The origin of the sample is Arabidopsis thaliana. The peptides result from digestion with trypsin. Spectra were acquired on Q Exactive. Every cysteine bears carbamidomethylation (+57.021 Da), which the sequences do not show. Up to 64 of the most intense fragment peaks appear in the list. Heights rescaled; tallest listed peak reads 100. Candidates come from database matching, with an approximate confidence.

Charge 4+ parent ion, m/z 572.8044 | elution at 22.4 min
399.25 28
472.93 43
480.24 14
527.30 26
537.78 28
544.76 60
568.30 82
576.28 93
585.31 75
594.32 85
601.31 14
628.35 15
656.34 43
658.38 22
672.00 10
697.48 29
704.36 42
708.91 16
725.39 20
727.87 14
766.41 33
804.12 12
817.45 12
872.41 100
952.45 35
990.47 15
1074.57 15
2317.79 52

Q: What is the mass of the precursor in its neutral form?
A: Result 2287.188 Da; calc: (m/z − 1.00728) × 4.

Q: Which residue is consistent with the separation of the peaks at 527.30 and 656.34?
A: The separation is 129.04, consistent with glutamate (E) at residue mass 129.04.

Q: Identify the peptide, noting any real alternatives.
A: RLEQETDTKIEQLKNEASR
Match confidence: secure
Alternatives: none

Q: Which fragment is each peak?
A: y5 (576.28); y6 (704.36); y7 (817.45); y9 (1074.57); y9(2+) (537.78); y10(2+) (594.32); y11(2+) (658.38); y12(2+) (708.91); y12(3+) (472.93); y13(2+) (766.41); b4 (527.30); b5 (656.34); b7 (872.41); y10-H2O(2+) (585.31); b12-NH3(2+) (727.87); precursor-H2O(4+) (568.30)